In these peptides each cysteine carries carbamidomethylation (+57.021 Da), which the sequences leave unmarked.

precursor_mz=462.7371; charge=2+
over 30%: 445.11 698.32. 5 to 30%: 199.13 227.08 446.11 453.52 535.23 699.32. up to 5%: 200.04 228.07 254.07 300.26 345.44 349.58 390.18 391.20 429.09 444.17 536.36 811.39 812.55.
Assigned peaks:
y(5): 535.23
y(6) +Y: 698.32
y(6)++: 349.58
y(7) +L: 811.39
b(2) +IL: 227.08
b(3) +Y: 390.18
a(2): 199.13
y(5) 13C: 536.36
y(6) 13C: 699.32
y(7) 13C: 812.55
Candidates, best first:
1. ILYGDSEK, 75%
Neutral mass: 923.460 Da

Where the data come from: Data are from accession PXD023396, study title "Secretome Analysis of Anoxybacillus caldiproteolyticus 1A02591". In terms of species, the sample is from Thermaerobacillus caldiproteolyticus. Culture supernatant after 12 h at 55°C in casein medium; proteins precipitated with TCA/acetone, denatured in guanidine-HCl, reduced, alkylated, trypsin digested, ZipTip C18 desalted; LC-MS/MS on LTQ Orbitrap Elite. Sample conditions: strain: 1A02591; material: culture supernatant (secretome); medium: casein medium (0.3% casein, 0.2% yeast extract, artificial seawater, pH 7.5); time: 12 h growth at 55°C; extract: TCA/acetone precipitated proteins, trypsin digest; genome: JAEILW000000000. Proteolysis was carried out with trypsin. These are CID spectra acquired on LTQ Orbitrap Elite. The fragment scans are low resolution (about ±0.5 m/z).